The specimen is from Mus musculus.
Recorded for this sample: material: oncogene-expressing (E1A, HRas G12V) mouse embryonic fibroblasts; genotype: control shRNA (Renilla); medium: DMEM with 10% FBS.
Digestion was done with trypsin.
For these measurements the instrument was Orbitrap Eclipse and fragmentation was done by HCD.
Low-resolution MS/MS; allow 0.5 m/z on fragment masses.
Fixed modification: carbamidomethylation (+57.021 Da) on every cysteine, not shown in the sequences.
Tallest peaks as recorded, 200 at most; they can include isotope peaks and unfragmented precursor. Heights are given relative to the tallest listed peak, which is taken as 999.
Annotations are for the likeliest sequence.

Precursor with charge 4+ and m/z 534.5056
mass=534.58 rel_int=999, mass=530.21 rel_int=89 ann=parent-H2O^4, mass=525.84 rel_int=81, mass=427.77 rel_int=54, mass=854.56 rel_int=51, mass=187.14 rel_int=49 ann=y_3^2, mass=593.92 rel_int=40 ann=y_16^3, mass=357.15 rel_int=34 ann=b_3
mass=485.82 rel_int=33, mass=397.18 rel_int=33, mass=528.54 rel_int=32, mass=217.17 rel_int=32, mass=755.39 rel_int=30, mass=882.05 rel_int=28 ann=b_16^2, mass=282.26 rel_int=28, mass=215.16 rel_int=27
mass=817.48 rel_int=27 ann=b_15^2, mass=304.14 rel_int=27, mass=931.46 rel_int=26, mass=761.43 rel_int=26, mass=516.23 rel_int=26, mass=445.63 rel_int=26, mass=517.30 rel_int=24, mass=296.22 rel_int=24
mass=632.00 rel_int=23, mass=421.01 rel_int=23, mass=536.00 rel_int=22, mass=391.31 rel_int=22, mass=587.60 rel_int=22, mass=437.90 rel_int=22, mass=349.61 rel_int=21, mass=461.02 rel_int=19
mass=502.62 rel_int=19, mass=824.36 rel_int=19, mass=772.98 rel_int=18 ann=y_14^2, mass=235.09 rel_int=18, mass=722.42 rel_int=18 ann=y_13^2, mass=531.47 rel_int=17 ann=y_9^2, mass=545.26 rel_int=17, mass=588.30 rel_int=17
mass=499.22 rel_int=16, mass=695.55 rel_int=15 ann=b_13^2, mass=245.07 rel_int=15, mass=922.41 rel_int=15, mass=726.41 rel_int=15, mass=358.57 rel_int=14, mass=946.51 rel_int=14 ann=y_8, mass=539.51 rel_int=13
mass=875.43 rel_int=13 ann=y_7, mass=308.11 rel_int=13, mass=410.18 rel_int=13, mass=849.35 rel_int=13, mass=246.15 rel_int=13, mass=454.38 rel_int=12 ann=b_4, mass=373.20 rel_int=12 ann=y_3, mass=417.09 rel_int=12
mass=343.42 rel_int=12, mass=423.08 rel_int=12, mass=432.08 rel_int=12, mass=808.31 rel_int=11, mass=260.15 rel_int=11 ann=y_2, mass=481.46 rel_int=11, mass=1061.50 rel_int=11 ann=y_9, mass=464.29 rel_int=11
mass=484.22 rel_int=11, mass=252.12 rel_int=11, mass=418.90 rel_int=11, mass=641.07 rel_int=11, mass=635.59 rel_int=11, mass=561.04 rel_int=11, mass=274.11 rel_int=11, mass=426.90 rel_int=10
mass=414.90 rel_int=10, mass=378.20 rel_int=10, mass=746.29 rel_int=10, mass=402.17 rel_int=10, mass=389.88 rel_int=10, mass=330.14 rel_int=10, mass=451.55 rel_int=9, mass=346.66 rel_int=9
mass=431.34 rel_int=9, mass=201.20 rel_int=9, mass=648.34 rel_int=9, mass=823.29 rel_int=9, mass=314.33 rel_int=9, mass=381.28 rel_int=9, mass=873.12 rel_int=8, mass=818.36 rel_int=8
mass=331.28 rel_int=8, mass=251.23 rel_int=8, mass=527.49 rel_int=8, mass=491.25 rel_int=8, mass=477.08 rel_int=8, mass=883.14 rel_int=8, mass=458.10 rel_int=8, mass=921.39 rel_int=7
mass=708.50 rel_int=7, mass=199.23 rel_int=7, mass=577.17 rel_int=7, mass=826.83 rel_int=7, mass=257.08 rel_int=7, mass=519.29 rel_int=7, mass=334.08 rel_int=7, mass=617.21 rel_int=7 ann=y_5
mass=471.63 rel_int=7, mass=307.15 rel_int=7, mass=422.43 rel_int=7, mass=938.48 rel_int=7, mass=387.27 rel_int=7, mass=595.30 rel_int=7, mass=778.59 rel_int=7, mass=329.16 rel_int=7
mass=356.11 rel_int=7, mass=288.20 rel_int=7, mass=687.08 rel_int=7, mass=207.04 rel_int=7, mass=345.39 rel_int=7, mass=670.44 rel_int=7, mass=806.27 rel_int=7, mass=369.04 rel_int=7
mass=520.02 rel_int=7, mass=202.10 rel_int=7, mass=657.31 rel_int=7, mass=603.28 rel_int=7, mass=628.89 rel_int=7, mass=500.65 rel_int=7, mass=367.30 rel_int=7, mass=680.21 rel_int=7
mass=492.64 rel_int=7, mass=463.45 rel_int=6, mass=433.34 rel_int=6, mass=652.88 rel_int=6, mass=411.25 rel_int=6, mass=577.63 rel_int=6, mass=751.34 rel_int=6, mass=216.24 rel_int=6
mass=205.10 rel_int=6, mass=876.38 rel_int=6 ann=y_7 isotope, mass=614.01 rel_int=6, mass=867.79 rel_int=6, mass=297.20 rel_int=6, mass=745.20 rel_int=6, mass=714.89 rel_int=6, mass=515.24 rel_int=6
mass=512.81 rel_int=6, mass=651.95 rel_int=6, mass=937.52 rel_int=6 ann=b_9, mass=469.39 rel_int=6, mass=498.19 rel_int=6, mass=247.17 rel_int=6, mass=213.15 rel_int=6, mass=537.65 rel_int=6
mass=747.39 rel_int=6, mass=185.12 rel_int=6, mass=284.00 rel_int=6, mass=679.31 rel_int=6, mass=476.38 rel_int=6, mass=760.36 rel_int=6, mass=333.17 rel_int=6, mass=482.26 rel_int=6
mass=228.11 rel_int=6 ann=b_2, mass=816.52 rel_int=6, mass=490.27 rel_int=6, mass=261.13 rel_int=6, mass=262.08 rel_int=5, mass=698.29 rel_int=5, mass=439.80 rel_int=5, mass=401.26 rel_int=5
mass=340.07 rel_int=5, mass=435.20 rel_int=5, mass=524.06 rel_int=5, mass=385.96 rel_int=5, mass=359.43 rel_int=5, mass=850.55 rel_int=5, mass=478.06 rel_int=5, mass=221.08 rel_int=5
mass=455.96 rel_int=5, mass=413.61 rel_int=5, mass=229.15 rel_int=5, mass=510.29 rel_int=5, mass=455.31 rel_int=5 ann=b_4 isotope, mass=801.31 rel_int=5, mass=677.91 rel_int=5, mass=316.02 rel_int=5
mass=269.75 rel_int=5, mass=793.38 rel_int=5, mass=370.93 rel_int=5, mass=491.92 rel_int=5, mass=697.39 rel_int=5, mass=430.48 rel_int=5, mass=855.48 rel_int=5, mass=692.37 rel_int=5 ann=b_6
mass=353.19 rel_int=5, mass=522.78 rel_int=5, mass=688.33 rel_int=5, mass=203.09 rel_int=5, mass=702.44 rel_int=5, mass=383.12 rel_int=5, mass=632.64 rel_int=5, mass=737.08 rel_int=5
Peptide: RAEPHTASSHDAEEDELLK
Chance of being right: 99%
Mods: none
Monoisotopic mass: 2133.9927 Da
Precursor mass error: +0.3 ppm
Explained intensity: 13%
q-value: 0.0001
Neutral mass: 2133.993 Da
Residues the ladder does not order: R1-A2, A7-S9, L18-K19